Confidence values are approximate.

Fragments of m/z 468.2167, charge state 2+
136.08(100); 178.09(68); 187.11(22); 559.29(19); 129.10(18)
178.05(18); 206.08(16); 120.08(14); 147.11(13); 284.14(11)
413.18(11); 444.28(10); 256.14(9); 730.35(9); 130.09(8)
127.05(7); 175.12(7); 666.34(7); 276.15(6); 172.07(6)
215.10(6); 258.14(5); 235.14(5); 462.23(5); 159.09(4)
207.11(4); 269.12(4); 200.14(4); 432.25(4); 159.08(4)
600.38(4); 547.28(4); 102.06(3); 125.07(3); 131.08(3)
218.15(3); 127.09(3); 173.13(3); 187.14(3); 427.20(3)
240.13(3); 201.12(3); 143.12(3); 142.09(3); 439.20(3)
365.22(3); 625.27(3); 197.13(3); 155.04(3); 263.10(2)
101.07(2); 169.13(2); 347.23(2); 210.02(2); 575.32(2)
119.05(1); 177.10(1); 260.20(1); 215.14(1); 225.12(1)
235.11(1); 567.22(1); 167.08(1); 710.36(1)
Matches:
- [Acetyl]-YGNPWEK (0.99)
Modified residues: acetylation on the N-terminus
Formula: C44H58N10O13
Backbone bonds with an ion: 6 of 6
Measured neutral mass: 934.419 Da
Labelled peaks:
102.06: Imm-E
129.10: y1-H2O
130.09: y1-NH3
136.08: Imm-Y
147.11: y1
159.09: Imm-W
172.07: int GN
178.09: a1
206.08: b1
235.11: a2
256.14: int PW-CO
258.14: y2-H2O
263.10: b2
269.12: int GNP
276.15: y2
284.14: int PW
413.18: int PWE
462.23: y3
559.29: y4
730.35: y6

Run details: The sample under study is from Homo sapiens. Sample details: run type: fraction series; material: post-mortem brain tissue; clinical group: dementia; fraction: ERLIC fraction 06. Protease for the digest: trypsin. Fragmentation by HCD.